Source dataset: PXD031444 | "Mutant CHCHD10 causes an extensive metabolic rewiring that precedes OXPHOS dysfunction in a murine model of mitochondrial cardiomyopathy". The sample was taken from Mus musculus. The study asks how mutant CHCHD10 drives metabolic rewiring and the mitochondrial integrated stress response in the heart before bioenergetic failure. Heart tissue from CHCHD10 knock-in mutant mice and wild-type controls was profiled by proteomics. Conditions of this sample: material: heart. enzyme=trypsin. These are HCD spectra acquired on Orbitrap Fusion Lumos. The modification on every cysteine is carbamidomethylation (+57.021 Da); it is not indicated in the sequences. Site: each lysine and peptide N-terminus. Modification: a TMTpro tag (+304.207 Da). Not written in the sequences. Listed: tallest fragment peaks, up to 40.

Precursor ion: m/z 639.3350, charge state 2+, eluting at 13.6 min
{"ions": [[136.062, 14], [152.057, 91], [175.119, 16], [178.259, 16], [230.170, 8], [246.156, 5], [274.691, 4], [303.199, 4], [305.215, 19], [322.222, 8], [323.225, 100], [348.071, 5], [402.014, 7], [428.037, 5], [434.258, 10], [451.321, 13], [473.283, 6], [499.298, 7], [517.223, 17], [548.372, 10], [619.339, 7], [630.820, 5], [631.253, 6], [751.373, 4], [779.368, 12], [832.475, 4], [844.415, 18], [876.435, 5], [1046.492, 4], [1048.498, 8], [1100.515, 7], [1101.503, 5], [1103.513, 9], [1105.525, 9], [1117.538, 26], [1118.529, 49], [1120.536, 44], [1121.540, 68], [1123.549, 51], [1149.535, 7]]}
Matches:
* EANCPVGAR [strong]
Formula: C46[13C]7H89N15[15N]2O17S
Calculated mass: 1276.6519 Da
Intensity explained: 14%
Protein match: Collagen alpha-6(VI) chain (Col6a6, Q8C6K9)
Measured neutral mass: 1276.655 Da
Residues the ladder does not order: A2-N3, P5-G7
Marked peaks: 175.119 y1 | 246.156 y2 | 305.215 whole tag | 434.258 b1 | 499.298 y5 | 619.339 b3 | 630.820 p-17^2+ | 751.373 a4 | 779.368 b4 | 844.415 y8